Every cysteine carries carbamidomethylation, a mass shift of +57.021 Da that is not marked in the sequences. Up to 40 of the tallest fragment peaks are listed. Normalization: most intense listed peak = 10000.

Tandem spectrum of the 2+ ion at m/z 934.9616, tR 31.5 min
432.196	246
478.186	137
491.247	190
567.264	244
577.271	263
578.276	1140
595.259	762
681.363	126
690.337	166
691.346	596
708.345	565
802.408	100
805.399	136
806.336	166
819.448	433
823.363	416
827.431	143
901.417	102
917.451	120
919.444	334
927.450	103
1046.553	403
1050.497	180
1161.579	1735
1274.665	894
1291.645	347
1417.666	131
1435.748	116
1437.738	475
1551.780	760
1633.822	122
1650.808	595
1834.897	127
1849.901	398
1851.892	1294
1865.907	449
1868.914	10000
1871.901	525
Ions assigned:
y4: 491.247
y5 +S: 578.276
y9: 1046.553
y10 +D: 1161.579
y11 +L: 1274.665
y12 +Y: 1437.738
y13 +N: 1551.780
y14 +V: 1650.808
b4: 432.196
b5 +Y: 595.259
b6 +L: 708.345
b7 +D: 823.363
b9 +IN: 1050.497
b11 +QI: 1291.645
y7-17: 802.408
y14-17: 1633.822
b6-18: 690.337
b7-17: 806.336
b8-17: 919.444
a5: 567.264
precursor: 1868.914
Candidate peptides:
* MSVNYLDINQISDQTK	0.99
Mods: none; Elemental formula: C79H129N21O29S; Error: +5.4 ppm; Share of listed intensity explained: 79%; Bonds covered: 9 of 15; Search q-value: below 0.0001; Neutral mass: 1867.909 Da

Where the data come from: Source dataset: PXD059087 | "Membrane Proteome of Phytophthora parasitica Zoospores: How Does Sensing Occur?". The specimen is from Phytophthora nicotianae. Recorded for this sample: material: zoospore flagella membrane fraction; time: zoospore stage; medium: V8 liquid medium, then 2% water agar for 7 days, zoospores released in water; extract: membrane-enriched (Mem-PER), SDS-PAGE gel band in-gel tryptic digest. Digestion was done with trypsin. The mass spectrometer was timsTOF Pro.